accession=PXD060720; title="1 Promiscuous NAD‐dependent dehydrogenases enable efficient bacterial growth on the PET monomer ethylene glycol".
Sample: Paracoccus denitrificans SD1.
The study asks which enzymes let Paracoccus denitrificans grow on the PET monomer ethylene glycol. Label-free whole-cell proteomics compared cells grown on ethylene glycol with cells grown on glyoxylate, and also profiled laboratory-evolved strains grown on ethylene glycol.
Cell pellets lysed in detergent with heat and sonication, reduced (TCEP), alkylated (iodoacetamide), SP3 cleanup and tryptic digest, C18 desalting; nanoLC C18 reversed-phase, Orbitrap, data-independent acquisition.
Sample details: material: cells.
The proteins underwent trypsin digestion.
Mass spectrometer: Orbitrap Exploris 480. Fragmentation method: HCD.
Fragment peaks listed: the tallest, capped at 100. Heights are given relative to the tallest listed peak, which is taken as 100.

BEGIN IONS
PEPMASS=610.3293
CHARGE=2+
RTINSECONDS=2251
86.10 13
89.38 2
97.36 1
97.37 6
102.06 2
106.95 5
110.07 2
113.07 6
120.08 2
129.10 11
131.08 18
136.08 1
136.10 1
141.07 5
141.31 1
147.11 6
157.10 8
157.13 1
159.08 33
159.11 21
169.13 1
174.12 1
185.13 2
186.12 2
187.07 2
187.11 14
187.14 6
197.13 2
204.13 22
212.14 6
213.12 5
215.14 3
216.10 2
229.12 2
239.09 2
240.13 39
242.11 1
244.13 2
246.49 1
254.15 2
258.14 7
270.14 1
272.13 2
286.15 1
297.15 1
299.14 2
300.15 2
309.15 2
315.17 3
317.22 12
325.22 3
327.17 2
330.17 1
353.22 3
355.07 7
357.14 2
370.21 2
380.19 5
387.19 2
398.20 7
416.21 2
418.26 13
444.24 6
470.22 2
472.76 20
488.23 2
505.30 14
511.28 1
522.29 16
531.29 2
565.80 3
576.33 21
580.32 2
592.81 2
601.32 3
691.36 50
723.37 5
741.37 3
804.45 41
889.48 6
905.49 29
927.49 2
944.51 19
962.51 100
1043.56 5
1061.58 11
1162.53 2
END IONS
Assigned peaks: y1 = 147.11, y2 = 204.13, y3 = 317.22, y4 = 418.26, y5 = 505.30, y6 = 576.33, y7 = 691.36, y8 = 804.45, y9 = 905.49, y10 = 962.51, y11 = 1061.58, y11++ = 531.29, b2 = 159.08, b3 = 258.14, b4 = 315.17, b5 = 416.21, y1-H2O = 129.10, y2-H2O = 186.12, y2-NH3 = 187.11, y9-H2O++ = 444.24, y10-H2O = 944.51, y10-H2O++ = 472.76, y11-H2O = 1043.56, y11-H2O++ = 522.29, y12-H2O++ = 565.80, b2-H2O = 141.07, b3-H2O = 240.13, b4-H2O = 297.15, b5-H2O = 398.20, b6-H2O = 511.28, a2 = 131.08, parent-H2O++ = 601.32, internal VG = 157.10, internal DA = 187.07, internal TL-CO = 187.14, internal TL-H2O = 197.13, internal TL = 215.14, internal LD = 229.12, internal SVG = 244.13, internal LDA = 300.15, internal TLD = 330.17, internal GTLD = 387.19, immonium L/I = 86.10
Peptide call: ASVGTLDASTLGK
Probability correct: 99%
Mods: none | Bond coverage: 11 of 12 | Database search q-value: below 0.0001 | Protein's organism: Paracoccus denitrificans | Precursor neutral mass: 1218.644 Da